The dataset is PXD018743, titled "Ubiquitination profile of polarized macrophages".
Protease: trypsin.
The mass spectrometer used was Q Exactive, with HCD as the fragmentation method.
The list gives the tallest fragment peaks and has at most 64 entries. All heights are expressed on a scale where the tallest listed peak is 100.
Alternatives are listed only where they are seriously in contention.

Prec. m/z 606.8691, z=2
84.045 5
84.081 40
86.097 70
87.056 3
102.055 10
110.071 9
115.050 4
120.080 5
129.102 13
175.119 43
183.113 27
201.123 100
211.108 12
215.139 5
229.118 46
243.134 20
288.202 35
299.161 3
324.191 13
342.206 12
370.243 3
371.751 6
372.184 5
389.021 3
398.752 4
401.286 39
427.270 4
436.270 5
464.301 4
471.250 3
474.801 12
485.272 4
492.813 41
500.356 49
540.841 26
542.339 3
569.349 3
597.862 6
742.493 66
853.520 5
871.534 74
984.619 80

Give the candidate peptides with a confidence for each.
EVLEK(+114.04)VLLR, 99%

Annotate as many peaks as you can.
84.045: immonium E-H2O; 86.097: immonium L/I; 102.055: a1+; 175.119: y1+; 201.123: a2+; 211.108: b2-H2O+; 215.139: LE-CO internal; 229.118: b2+; 243.134: LE internal; 288.202: y2+; 324.191: b3-H2O+; 342.206: b3+; 371.751: y5++; 372.184: EK(+114.04) internal; 401.286: y3+; 427.270: y6-H2O++; 436.270: y6++; 471.250: b4+; 485.272: LEK(+114.04) internal; 492.813: y7++; 500.356: y4+; 597.862: prec-H2O++; 742.493: y5+; 853.520: y6-H2O+; 871.534: y6+; 984.619: y7+

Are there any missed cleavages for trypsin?
Zero missed sites.

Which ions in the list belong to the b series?
b2, b3 and b4.

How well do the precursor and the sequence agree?
m/z (calc) = 606.8692; error = -0.1 ppm.